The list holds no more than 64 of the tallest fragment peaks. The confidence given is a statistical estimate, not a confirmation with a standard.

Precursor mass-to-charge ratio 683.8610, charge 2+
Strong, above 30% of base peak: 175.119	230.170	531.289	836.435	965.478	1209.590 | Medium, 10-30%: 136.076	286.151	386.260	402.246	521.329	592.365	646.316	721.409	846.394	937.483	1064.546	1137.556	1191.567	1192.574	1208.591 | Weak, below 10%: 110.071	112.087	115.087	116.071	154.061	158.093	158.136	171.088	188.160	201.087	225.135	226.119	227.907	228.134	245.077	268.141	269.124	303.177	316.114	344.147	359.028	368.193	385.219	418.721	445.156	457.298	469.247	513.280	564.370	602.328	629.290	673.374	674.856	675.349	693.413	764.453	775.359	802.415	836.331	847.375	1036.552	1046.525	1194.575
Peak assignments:
* 175.119 = y1
* 303.177 = y2
* 402.246 = y3
* 531.289 = y4
* 646.316 = y5
* 775.359 = y6
* 846.394 = y7
* 602.328 = y8(2+)
* 521.329 = b2
* 592.365 = b3
* 721.409 = b4
* 836.435 = b5
* 418.721 = b5(2+)
* 965.478 = b6
* 1064.546 = b7
* 158.093 = y1-NH3
* 286.151 = y2-NH3
* 385.219 = y3-NH3
* 513.280 = y4-H2O
* 629.290 = y5-NH3
* 564.370 = a3
* 693.413 = a4
* 937.483 = a6
* 1036.552 = a7
* 674.856 = parent-H2O(2+)
* 675.349 = parent-NH3(2+)
* 201.087 = internal-AE
* 228.134 = internal-VQ
* 245.077 = internal-ED
* 316.114 = internal-AED
* 344.147 = internal-DEV
* 445.156 = internal-AEDE
* 673.374 = internal-K(+229.16)AED
* 112.087 = Imm-R-NH3
* 136.076 = Imm-Y
* 230.170 = cleaved tag
Best match: YK(+229.16)AEDEVQR 99%
Precursor error: -1.2 ppm
Bond coverage: 8 of 8
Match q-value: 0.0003
Precursor neutral mass: 1365.707 Da
Residues whose order the peaks leave open: none

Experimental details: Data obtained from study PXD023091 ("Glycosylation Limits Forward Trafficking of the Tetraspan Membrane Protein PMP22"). Sample from Homo sapiens. The sample: strain: HEK293; material: cell lysate; treatment: anti-myc co-immunoprecipitation (PMP22 bait); extract: anti-myc immunoprecipitate; method: TMT 6-plex, MudPIT LC-MS/MS. Protease used: trypsin. Fragmented by HCD.